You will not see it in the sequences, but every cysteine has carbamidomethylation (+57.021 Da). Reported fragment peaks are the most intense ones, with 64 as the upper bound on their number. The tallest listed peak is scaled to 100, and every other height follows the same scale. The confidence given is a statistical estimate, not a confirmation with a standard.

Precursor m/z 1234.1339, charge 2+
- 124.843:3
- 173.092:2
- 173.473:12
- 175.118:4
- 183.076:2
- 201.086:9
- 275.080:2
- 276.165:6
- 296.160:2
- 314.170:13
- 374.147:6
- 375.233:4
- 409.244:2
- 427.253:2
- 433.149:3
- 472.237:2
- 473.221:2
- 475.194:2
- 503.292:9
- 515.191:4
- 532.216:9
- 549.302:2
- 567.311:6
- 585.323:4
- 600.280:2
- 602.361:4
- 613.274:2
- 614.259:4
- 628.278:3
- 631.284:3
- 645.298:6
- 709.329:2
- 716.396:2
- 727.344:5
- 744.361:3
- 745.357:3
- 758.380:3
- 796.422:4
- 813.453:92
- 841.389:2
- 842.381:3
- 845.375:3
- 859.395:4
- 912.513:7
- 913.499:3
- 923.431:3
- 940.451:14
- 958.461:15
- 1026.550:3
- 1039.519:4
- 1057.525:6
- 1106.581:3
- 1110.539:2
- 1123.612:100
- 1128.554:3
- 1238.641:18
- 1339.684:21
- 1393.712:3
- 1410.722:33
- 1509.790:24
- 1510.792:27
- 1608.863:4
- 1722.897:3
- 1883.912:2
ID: EALLGTCNVVATDPNVPNVQVTR
Chance of being right: 99%
PTMs: only the fixed ones
Monoisotopic mass: 2466.2537 Da
Precursor mass error: -0.2 ppm
Explained intensity: 87%
Cleavages seen: 20 of 22
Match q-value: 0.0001
Protein: Rho GDP-dissociation inhibitor 1 (ROHU_012273, A0A498LI33)
Residues: 71-93
Precursor neutral mass: 2466.253 Da
Order not shown by the fragments: E1-A2, G5-T6
Marked peaks: [(175.118, "y1"), (276.165, "y2"), (375.233, "y3"), (503.292, "y4"), (602.361, "y5"), (716.396, "y6"), (813.453, "y7"), (912.513, "y8"), (1026.550, "y9"), (1123.612, "y10"), (1238.641, "y11"), (1339.684, "y12"), (1410.722, "y13"), (1509.790, "y14"), (1608.863, "y15"), (1722.897, "y16"), (201.086, "b2"), (314.170, "b3"), (427.253, "b4"), (585.323, "b6"), (745.357, "b7"), (859.395, "b8"), (958.461, "b9"), (1057.525, "b10"), (1128.554, "b11"), (796.422, "y7-17"), (1106.581, "y10-17"), (1393.712, "y13-17"), (183.076, "b2-18"), (296.160, "b3-18"), (409.244, "b4-18"), (567.311, "b6-18"), (727.344, "b7-18"), (841.389, "b8-18"), (940.451, "b9-18"), (1039.519, "b10-18"), (1110.539, "b11-18"), (173.092, "a2"), (275.080, "int(CN)"), (374.147, "int(CNV)"), (433.149, "int(GTCN)"), (475.194, "int(TCNV)"), (1510.792, "y14 isotope")]

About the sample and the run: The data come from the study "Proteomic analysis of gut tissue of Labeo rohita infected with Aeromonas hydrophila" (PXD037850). Origin (species): Labeo rohita. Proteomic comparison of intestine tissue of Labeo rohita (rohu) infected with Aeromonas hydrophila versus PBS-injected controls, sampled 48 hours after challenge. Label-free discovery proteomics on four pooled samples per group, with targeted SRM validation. Conditions of this sample: material: intestine tissue; treatment: vehicle (PBS injection); time: 48 hours post infection. The digest was prepared with trypsin. The spectra come from Orbitrap Fusion, and fragmentation was by HCD.